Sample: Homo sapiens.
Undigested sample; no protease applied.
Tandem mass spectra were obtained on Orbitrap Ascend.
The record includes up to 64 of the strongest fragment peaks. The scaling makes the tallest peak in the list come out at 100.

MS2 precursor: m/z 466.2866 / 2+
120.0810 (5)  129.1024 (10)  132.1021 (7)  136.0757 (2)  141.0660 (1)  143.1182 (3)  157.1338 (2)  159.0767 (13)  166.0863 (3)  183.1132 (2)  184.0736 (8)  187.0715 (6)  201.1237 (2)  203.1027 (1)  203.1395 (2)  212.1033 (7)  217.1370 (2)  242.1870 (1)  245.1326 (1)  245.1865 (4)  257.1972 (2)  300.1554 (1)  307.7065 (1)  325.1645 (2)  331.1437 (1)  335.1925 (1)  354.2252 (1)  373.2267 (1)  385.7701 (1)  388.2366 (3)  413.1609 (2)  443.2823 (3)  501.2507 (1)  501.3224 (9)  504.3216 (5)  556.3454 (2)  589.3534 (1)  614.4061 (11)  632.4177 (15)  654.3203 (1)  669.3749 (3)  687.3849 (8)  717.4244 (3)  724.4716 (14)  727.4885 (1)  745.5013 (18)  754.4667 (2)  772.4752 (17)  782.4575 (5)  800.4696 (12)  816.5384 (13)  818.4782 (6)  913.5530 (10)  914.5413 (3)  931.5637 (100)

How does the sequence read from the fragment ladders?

The precursor has m/z 466.2866 and charge 2+, which gives a neutral mass of 930.559 Da.

y ladder, read from the C-terminal end, beginning with water plus a proton (19.018):
y1 132.1021: +113.0843 = L/I
y2 245.1865: +113.0844 = L/I
y4 504.3216: +259.1351 = possibly K + M
y5 632.4177: +128.0961 = K
y6 745.5013: +113.0836 = L/I
y7 816.5384: +71.0371 = A
Going from the last y ion to the whole peptide (MH+): 115.03 = D

b ladder as read from the N-terminus, with a proton (1.007) as the base:
b(n) 187.0715: +186.0642 = possibly W, or A + D, or E + G
b(n) 300.1554: +113.0839 = L/I
b(n) 556.3454: +256.1900 = maybe K + K
b(n) 687.3849: +131.0395 = M
b(n) 800.4696: +113.0847 = L/I
Gap between the last b ion and the whole peptide (MH+, less water): 113.09 = L/I

Between the cleavages of b 556.3454 and y 504.3216, by the precursor mass: 128.09 = K

Peptide matched to the spectrum: DALKKMLL, computed mass 930.557 Da. The mass differences alone cannot distinguish L from I.

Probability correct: 0.99
What each peak is: 132.10: y1; 159.08: a2; 187.07: b2; 245.19: y2; 300.16: b3; 335.19: b6-H2O(2+); 373.23: internal KML; 388.24: internal KKM; 501.32: internal LKKM; 504.32: y4; 556.35: b5; 632.42: y5; 669.37: b6-H2O; 687.38: b6; 745.50: y6; 772.48: a7; 782.46: b7-H2O; 800.47: b7; 816.54: y7; 931.56: precursor